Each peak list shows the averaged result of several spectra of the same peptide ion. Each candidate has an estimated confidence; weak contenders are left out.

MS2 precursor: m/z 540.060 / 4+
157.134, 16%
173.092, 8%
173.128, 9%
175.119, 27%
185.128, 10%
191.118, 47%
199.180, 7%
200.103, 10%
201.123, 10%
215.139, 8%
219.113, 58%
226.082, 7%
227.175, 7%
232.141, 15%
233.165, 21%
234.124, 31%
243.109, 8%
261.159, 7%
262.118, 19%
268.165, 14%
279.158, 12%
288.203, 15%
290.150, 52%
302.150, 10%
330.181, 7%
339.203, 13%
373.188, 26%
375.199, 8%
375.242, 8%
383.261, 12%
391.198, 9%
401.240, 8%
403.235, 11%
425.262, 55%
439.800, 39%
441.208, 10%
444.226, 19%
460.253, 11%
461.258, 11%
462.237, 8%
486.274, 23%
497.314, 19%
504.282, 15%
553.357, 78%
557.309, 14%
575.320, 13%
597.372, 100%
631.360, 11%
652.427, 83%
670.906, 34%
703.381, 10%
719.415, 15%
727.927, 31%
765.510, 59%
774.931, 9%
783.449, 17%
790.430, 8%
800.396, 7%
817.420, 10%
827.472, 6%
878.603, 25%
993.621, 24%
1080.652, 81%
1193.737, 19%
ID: FAALTAQNFISDLLVKHLR
Chance of being right: 99%
Also possible: -
Mods: none
Formula: C100H161N27O26
Calculated mass: 2156.2106 Da
Matched intensity: 84%
Protein match: Bifunctional riboflavin kinase/FMN adenylyltransferase (ribF, P0AG40)
Location: 99-117
Organism: Escherichia coli
Stretches of unproven order: F1-A2
Fragment annotation: 597.372 is y10++; 652.427 is y5; 1080.652 is y9; 553.357 is y4; 765.510 is y6; 219.113 is b2; 425.262 is y3; 290.150 is b3; 191.118 is a2; 439.800 is y7++; 670.906 is y11++; 727.927 is y12++; 234.124 is internal-NF-CO; 175.119 is y1; 993.621 is y8; 486.274 is b5-H2O; 233.165 is internal-FI-CO; 1193.737 is y10; 262.118 is internal-NF; 497.314 is y8++; 783.449 is y13-NH3++; 157.134 is internal-AL-CO; 288.203 is y2; 504.282 is b5; 719.415 is y12-NH3++; 557.309 is b6-H2O; 575.320 is b6; 383.261 is y6++; 403.235 is b4; 817.420 is b8; 703.381 is b7; 200.103 is internal-AQ; 185.128 is internal-AL; 201.123 is internal-IS; 173.128 is internal-IS-CO; 375.199 is internal-NFI; 462.237 is internal-NFIS; 375.242 is a4; 243.109 is internal-QN; 173.092 is internal-TA; 215.139 is internal-LT; 800.396 is b8-NH3; 227.175 is internal-LL; 199.180 is internal-LL-CO; 261.159 is internal-FI; 827.472 is y14++

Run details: This sample is of Escherichia coli origin. MS/MS fragmentation: HCD.